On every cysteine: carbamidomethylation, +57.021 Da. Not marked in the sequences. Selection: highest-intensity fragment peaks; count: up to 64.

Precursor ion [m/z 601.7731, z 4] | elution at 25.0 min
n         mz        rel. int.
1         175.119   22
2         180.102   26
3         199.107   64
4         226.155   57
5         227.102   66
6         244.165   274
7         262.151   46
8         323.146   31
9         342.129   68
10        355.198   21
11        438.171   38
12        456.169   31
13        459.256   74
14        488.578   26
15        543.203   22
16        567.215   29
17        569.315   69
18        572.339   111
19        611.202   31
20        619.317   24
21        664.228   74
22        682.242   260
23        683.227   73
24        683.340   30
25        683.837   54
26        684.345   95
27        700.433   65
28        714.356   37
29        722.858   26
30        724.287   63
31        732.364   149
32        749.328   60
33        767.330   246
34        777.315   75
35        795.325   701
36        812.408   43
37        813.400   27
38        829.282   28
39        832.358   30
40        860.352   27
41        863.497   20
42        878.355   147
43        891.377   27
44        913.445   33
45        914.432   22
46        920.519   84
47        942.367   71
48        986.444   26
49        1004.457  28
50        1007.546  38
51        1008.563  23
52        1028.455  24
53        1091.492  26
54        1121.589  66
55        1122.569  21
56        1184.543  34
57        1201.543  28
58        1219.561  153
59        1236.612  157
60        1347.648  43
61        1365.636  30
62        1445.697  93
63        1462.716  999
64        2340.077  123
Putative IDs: {"AGGHDEDLM[+15.9949]PEDNSGYKLSQPK": 0.99}
PTMs: oxidation on M9 | Formula: C100H154N28O39S | Theoretical neutral mass: 2403.0649 Da | Mass error: -0.7 ppm | Measured neutral mass: 2403.063 Da | Order not shown by the fragments: A1-H4, S19-Q20, P21-K22
Peaks accounted for: 244.165 (y2), 459.256 (y4), 572.339 (y5), 700.433 (y6), 863.497 (y7), 920.519 (y8), 1007.546 (y9), 1121.589 (y10), 1236.612 (y11), 683.340 (y12^2), 1462.716 (y13), 323.146 (b4), 438.171 (b5), 567.215 (b6), 682.242 (b7), 795.325 (b8), 942.367 (b9), 226.155 (y2-H2O), 355.198 (y3-NH3), 1347.648 (y12-H2O), 1445.697 (y13-NH3), 722.858 (y13-H2O^2), 664.228 (b7-H2O), 777.315 (b8-H2O), 767.330 (a8), 199.107 (int PE-CO), 227.102 (int PE), 342.129 (int PED), 456.169 (int PEDN), 543.203 (int PEDNS)

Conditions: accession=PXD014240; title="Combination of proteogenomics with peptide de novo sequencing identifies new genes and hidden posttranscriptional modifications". The specimen is from Sordaria macrospora. The sample: strain: R19027 (wild type); genotype: wild type; genome: PRJNA391581; material: mycelium; time: 7 days; medium: BMM liquid medium; method: trypsin digestion, pH 8. Digest: trypsin.